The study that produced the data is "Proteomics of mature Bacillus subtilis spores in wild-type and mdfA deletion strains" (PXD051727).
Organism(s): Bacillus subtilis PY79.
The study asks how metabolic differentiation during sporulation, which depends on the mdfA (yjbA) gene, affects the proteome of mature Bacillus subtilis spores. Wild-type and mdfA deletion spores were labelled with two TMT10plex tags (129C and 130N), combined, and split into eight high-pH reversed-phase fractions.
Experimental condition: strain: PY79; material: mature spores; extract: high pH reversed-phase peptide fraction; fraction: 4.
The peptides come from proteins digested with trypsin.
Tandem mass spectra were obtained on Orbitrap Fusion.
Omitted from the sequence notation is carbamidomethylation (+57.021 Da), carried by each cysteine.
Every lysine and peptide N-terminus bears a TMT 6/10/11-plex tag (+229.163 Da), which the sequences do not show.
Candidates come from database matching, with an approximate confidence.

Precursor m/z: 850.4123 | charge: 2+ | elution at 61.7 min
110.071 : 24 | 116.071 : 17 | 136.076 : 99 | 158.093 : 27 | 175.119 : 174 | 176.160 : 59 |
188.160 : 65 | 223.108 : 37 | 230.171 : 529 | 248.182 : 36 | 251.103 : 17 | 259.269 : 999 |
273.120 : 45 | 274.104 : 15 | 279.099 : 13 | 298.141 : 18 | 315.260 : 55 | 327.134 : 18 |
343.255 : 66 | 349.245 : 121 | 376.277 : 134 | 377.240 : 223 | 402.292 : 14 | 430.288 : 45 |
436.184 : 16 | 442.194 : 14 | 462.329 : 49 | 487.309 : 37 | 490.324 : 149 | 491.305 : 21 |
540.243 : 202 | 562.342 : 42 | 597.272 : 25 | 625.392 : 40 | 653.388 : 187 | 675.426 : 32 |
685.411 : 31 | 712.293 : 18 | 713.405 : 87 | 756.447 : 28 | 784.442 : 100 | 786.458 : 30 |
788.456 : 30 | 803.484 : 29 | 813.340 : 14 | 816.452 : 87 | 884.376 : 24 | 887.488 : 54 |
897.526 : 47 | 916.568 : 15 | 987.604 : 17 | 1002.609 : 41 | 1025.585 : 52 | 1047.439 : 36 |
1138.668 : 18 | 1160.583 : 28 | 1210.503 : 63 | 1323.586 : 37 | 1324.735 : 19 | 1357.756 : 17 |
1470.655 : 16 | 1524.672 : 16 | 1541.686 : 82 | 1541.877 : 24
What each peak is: y1 +R at 175.119 | y4 +SYD at 540.243 | y6 +GD at 712.293 | y7 +T at 813.340 | y8 +A at 884.376 | y9 +Y at 1047.439 | y10 +Y at 1210.503 | y11 +I at 1323.586 | b1 +F at 377.240 | b2 +I at 490.324 | b3 +Y at 653.388 | b4 +Y at 816.452 | b5 +A at 887.488 | b8 +TGD at 1160.583 | y1-NH3 at 158.093 | y2-NH3 at 273.120 | y3-NH3 at 436.184 | a1 at 349.245 | a2 at 462.329 | a3 at 625.392 | a4 at 788.456 | internal-TGD at 274.104 | immonium Y at 136.076 | whole tag at 230.171
What it could be:
- FIYYATGDSYDR (0.99)
Chemical formula: C76[13C]4H111N16[15N]O24
Error: +0.5 ppm
Matched intensity: 48%
Bonds covered: 8 of 11
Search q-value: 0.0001
Order not fixed by the main ion series: G7-D8, S9-D11